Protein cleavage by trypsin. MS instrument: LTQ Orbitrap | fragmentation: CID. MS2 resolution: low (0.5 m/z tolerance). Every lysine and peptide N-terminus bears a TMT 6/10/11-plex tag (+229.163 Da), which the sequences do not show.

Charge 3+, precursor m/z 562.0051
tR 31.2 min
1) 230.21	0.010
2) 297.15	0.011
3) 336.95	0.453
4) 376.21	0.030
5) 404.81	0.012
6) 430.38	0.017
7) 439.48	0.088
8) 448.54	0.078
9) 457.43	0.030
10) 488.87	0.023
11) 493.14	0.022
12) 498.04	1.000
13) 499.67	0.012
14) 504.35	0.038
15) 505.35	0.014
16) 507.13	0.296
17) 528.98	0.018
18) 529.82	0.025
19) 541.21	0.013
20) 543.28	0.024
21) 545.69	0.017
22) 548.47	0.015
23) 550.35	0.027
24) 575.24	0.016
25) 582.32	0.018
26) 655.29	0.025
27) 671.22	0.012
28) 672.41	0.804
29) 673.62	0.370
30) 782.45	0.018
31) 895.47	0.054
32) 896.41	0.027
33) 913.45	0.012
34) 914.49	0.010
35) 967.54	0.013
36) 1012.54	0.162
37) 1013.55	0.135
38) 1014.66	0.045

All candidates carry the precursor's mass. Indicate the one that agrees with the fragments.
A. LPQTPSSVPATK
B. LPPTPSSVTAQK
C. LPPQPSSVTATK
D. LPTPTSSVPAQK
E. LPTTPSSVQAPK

D, which is LPTPTSSVPAQK. The counts of b and y ions that match are 3 for A, 4 for B, 3 for C, 9 for D and 7 for E.

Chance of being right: 0.99
Marked peaks:
336.95: y4++
376.21: y1+
457.43: b7++
498.04: b8-H2O++
504.35: y2+
505.35: y2+ isotope
507.13: b8++
672.41: y4+
895.47: b7-H2O+
896.41: b7-H2O+ isotope
913.45: b7+
1012.54: b8+